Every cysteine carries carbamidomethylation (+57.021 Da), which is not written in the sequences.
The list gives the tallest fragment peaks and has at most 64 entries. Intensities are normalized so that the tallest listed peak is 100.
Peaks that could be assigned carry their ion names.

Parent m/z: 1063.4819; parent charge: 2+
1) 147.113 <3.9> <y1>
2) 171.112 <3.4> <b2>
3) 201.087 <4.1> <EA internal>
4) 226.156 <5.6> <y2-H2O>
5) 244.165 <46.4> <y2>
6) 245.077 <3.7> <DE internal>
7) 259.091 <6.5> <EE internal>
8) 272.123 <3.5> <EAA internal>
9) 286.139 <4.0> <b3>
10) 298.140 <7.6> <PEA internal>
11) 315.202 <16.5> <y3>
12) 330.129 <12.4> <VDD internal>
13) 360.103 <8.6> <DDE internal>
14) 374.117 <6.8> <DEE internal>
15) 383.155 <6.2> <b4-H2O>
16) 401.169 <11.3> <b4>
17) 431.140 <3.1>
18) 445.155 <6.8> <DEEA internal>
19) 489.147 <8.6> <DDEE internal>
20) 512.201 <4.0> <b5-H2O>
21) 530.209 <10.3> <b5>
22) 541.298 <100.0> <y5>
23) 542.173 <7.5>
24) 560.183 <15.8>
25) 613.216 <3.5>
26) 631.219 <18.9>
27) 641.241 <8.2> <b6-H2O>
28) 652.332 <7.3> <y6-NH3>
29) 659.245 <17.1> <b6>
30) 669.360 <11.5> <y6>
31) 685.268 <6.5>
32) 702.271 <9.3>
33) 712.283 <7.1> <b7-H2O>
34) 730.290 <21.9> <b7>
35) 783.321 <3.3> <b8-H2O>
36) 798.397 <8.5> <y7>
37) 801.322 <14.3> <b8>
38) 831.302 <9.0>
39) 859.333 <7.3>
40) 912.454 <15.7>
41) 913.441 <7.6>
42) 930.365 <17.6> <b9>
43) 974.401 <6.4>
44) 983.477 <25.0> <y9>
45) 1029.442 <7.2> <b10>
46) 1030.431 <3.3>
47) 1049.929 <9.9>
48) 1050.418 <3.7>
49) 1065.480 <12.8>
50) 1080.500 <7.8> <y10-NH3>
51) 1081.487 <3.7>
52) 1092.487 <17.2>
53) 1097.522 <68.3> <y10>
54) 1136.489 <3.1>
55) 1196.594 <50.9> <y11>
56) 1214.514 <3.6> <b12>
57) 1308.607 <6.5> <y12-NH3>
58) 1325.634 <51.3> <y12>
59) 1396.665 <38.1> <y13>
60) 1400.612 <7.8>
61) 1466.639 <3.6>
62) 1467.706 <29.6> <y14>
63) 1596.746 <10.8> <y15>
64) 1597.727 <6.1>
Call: AVDDEEAAEVNANEQPEAPK, near certain, 99%
Mods: none
Share of listed intensity explained: 79%
Bonds covered: 17 of 19
Protein match: Consortin (CNST, Q6PJW8)
Protein's organism: Homo sapiens
Stretches of unproven order: A1-V2, P16-E17

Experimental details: The sample analysed here came from Homo sapiens. Sample details: material: peripheral blood mononuclear cell nuclear extract; treatment: none (nuclear proteome); extract: nuclear extract, FASP digest; method: label-free, SAX fractionation; fraction: SAX pH 3. Note that fragmentation was by HCD.